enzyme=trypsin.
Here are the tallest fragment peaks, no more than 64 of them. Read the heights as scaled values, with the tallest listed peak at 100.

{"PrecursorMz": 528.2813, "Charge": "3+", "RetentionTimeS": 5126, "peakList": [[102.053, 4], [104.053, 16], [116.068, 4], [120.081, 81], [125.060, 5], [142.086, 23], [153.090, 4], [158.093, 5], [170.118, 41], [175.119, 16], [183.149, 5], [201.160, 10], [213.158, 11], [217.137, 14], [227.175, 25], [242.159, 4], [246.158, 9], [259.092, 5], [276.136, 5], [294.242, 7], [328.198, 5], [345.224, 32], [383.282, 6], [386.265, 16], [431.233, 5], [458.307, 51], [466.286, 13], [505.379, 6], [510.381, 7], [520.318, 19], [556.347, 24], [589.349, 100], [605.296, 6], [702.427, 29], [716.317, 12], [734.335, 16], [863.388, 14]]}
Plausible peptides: {"QLSFEEFIMLVAR": 0.99}
Chemical formula: C73H115N17O20S; Precursor error: -0.3 ppm; Bond coverage: 8 of 12; Neutral mass: 1581.822 Da; Stretches of unproven order: Q1-E5
Annotation:
  589.349 y(5)
  120.081 Imm-F
  458.307 y(4)
  345.224 y(3)
  702.427 y(6)
  734.335 b(6)
  104.053 Imm-M
  175.119 y(1)
  863.388 b(7)-18
  716.317 b(6)-18
  213.158 int. LV
  246.158 y(2)
  605.296 b(5)
  328.198 y(3)-17
  158.093 y(1)-17
  259.092 int. EE
  102.053 Imm-E